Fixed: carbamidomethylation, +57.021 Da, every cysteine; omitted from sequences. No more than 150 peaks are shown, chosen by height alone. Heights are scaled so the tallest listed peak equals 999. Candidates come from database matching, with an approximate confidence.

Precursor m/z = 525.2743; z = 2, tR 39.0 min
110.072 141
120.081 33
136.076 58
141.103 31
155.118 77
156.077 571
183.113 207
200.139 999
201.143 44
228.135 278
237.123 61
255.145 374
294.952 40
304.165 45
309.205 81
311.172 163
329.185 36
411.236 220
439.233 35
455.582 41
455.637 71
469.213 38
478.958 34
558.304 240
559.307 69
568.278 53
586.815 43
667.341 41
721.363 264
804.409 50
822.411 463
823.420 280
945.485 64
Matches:
  NLTYFGVVH [99%]
Modified residues: none
Elemental formula: C50H72N12O13
Precursor mass error: -0.1 ppm
Explained intensity: 83%
Protein match: WD repeat-containing protein 54 (WDR54, Q9H977)
Species: Homo sapiens
Neutral mass: 1048.534 Da
Order not shown by the fragments: N1-L2, G6-V7
Identified fragments: 110.072: immonium H | 120.081: immonium F | 136.076: immonium Y | 156.077: y1 | 200.139: a2 | 201.143: a2 13C | 228.135: b2 | 255.145: y2 | 304.165: internal FGV | 311.172: b3-H2O | 329.185: b3 | 411.236: y4 | 558.304: y5 | 559.307: y5 13C | 721.363: y6 | 804.409: y7-H2O | 822.411: y7 | 823.420: y7 13C

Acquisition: The sample is from Homo sapiens. The technique used to fragment the peptides was HCD.